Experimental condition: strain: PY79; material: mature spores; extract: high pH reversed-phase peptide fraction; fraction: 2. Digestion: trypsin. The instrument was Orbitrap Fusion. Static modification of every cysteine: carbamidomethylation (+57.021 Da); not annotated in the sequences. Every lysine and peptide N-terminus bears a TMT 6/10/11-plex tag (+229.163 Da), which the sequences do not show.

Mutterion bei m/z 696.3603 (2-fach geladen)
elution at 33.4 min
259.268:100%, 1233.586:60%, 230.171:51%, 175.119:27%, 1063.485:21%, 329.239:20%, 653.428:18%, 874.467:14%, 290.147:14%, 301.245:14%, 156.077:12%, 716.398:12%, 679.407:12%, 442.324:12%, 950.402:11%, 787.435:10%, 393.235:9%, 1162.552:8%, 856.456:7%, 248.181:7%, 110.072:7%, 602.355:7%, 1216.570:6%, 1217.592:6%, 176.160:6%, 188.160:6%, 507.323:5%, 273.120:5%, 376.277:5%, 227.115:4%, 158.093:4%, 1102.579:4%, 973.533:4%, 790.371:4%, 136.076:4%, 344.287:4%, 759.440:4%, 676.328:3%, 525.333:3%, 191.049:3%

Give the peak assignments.
175.119 y1 +R | 290.147 y2 +D | 676.328 y6 | 790.371 y7 +N | 950.402 y8 +C | 1063.485 y9 +I | 329.239 b1 +V | 442.324 b2 +I | 602.355 b3 +C | 716.398 b4 +N | 787.435 b5 +A | 874.467 b6 +S | 973.533 b7 +V | 1102.579 b8 +E | 158.093 y1-NH3 | 273.120 y2-NH3 | 856.456 b6-H2O | 301.245 a1 | 759.440 a5 | 230.171 whole tag

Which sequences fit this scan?
VICNASVEDR - 0.99

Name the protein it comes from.
Ribonuclease PH (rph, P28619), residues 37 to 46.